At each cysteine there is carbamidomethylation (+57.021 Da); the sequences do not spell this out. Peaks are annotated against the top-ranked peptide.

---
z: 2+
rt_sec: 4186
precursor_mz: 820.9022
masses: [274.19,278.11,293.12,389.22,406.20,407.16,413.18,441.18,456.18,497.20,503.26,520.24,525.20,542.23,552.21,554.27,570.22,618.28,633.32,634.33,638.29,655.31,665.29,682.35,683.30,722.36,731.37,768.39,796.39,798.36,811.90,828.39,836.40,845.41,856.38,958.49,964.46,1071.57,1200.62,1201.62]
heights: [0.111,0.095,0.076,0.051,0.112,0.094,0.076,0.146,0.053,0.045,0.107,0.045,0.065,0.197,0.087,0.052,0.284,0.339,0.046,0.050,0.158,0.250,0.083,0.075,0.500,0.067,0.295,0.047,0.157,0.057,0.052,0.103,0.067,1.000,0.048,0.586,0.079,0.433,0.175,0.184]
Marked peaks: {"y2": 274.19, "b3": 278.11, "y3": 389.22, "internal YEL": 406.20, "a4": 413.18, "b4": 441.18, "internal YYE": 456.18, "y4": 503.26, "a5": 542.23, "b5-H2O": 552.21, "b5": 570.22, "y5": 618.28, "a6": 655.31, "b6-H2O": 665.29, "y11^2": 682.35, "b6": 683.30, "y6": 731.37, "a7": 768.39, "b7": 796.39, "precursor-H2O^2": 811.90, "y7-NH3": 828.39, "y7": 845.41, "y8": 958.49, "y9": 1071.57, "y10": 1200.62, "y10+i": 1201.62}
Assignment: GGYYELINIDNDVR (almost certain, 99%)
PTMs: none; Theoretical neutral mass: 1639.7842 Da; Precursor mass error: +3.4 ppm; Cleavages seen: 10 of 13; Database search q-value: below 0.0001; Precursor neutral mass: 1639.790 Da

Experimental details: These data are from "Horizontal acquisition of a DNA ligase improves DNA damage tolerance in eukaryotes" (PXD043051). The sample was taken from Adineta vaga. Sample conditions: material: whole animal soluble protein extract. For digestion, trypsin was used. For these measurements the instrument was timsTOF Pro.